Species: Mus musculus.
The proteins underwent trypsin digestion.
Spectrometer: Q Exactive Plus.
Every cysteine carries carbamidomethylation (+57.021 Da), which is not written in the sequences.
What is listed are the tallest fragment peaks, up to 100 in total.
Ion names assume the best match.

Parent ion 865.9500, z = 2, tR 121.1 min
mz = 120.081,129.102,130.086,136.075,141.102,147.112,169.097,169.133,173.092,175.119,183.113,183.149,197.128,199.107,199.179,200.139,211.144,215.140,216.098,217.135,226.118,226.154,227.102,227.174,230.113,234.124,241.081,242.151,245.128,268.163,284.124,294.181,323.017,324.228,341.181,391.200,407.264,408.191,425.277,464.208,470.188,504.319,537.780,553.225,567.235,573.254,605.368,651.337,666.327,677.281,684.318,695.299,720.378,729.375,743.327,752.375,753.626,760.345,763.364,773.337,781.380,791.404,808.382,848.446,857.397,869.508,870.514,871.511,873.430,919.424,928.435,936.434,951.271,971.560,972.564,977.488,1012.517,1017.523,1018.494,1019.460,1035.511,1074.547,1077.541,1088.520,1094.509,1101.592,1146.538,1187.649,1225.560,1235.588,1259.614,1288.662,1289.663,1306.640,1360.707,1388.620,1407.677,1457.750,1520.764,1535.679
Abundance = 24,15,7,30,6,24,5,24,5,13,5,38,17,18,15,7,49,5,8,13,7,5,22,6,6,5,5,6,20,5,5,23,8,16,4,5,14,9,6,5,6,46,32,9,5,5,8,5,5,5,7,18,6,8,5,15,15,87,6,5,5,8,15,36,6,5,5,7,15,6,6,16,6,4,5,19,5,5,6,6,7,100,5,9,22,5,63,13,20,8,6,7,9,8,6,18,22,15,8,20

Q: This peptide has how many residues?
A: Length: 16 residues.

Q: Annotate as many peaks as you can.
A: 760.345 y(7); 211.144 b(2); 183.149 a(2); 147.112 y(1); 120.081 Imm-F; 1407.677 y(13); 324.228 b(3); 129.102 y(1)-H2O; 873.430 y(8); 752.375 y(14)-NH3 2+; 407.264 b(4)-H2O; 1088.520 y(10); 1235.588 y(11); 1520.764 y(14); 130.086 y(1)-NH3; 425.277 b(4); 972.564 b(9) isotope; 268.163 int(LPG); 971.560 b(9)

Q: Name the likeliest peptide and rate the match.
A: PLLTAFSQLPGSENEK
Confidence: 99%